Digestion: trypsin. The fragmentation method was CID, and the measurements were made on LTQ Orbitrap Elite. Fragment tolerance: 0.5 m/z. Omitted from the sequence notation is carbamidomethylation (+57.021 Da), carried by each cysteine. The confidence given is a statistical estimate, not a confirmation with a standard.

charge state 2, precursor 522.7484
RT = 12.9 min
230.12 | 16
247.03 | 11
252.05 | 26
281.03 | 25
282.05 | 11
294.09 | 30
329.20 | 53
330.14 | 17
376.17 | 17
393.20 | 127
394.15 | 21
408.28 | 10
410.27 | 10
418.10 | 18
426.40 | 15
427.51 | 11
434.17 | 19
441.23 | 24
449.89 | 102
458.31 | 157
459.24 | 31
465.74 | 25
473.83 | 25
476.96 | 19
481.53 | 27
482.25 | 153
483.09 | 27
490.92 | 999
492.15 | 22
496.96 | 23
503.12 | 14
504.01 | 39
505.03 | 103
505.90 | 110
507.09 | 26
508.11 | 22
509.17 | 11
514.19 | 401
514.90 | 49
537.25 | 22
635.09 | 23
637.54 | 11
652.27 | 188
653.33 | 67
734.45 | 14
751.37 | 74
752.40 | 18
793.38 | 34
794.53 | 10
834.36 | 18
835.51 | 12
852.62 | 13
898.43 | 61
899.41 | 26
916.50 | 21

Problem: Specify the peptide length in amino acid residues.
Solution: The peptide is 8 residues long.

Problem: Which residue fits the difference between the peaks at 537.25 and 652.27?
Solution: Subtraction gives 115.02, which matches the residue mass of aspartate (D) (115.03).

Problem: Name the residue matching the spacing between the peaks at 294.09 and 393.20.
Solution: Peak-to-peak difference 99.11; matches valine (V), residue mass 99.07.

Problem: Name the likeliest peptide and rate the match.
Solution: NHREDVM(+15.99)K 99%

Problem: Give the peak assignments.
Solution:
514.19,p-H2O 2+
652.27,b5
393.20,y3
449.89,b7 2+
751.37,b6
653.33,b5 13C
898.43,b7
793.38,y6
294.09,y2
252.05,b2
899.41,b7 13C
465.74,y7 2+
537.25,b4
394.15,y3 13C
752.40,b6 13C
794.53,y6 13C

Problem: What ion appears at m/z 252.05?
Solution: m/z 252.05 is labelled b2, which refers to the first 2 residues (NH), charge 1+.